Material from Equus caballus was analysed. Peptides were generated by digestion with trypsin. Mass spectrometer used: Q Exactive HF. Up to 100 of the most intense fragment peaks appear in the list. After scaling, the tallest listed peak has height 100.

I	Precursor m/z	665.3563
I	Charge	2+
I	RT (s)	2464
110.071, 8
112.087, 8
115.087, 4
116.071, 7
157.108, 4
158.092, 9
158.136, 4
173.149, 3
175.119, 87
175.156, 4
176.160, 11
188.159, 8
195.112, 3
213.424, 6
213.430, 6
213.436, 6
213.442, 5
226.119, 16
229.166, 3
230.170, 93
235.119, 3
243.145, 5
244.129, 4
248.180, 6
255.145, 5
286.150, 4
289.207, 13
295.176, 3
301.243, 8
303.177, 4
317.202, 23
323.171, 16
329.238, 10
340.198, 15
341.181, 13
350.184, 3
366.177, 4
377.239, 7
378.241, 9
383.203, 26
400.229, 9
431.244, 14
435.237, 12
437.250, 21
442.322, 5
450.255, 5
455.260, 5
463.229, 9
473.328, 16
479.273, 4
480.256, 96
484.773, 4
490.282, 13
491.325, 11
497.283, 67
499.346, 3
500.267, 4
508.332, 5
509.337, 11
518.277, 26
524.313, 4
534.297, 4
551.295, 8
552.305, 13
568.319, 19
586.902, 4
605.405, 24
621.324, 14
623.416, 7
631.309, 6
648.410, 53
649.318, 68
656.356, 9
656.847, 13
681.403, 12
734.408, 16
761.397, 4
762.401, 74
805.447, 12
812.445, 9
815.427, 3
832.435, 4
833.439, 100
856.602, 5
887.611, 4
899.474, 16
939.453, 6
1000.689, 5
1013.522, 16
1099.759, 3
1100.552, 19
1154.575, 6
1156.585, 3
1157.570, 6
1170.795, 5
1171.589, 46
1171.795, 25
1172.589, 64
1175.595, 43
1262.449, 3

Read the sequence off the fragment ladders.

The neutral mass is 1328.698 Da for the 2+ precursor at m/z 665.3563.

From a start of water plus a proton (19.018), the y ions read from the C-terminal end:
y1 175.119: +156.101 = R
y2 303.177: +128.058 = Q
y3 400.229: +97.052 = P
y4 497.283: +97.054 = P
y5 568.319: +71.036 = A
y6 681.403: +113.084 = L/I
y7 812.445: +131.042 = M
y8 899.474: +87.029 = S
y9 1013.522: +114.048 = N
The whole peptide (MH+) lies 316.18 above the last y ion, matching S with the terminal +229.16

b-ion series, N-terminus onward, starting at 1.007 (a proton):
b1 317.202: +316.195 = S with the terminal +229.16
b2 431.244: +114.042 = N
b3 518.277: +87.033 = S
b4 649.318: +131.041 = M
b5 762.401: +113.083 = L/I
b6 833.439: +71.038 = A

We match the spectrum to [TMT6plex]-SNSMLAPPQR, calculated mass 1328.707 Da. Telling L from I takes more than these masses.

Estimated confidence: 99%
Annotation:
112.087 → imm(R-NH3)
157.108 → y1-H2O
158.092 → y1-NH3
175.119 → y1
195.112 → int PP
226.119 → int PQ
230.170 → tag ion
286.150 → y2-NH3
289.207 → a1
303.177 → y2
317.202 → b1
323.171 → int PPQ
383.203 → y3-NH3
400.229 → y3
431.244 → b2
479.273 → y4-H2O
480.256 → y4-NH3
490.282 → a3
497.283 → y4
500.267 → b3-H2O
518.277 → b3
551.295 → y5-NH3
568.319 → y5
621.324 → a4
631.309 → b4-H2O
649.318 → b4
656.356 → p-H2O^2
656.847 → p-NH3^2
681.403 → y6
734.408 → a5
762.401 → b5
805.447 → a6
812.445 → y7
815.427 → b6-H2O
833.439 → b6
899.474 → y8
1013.522 → y9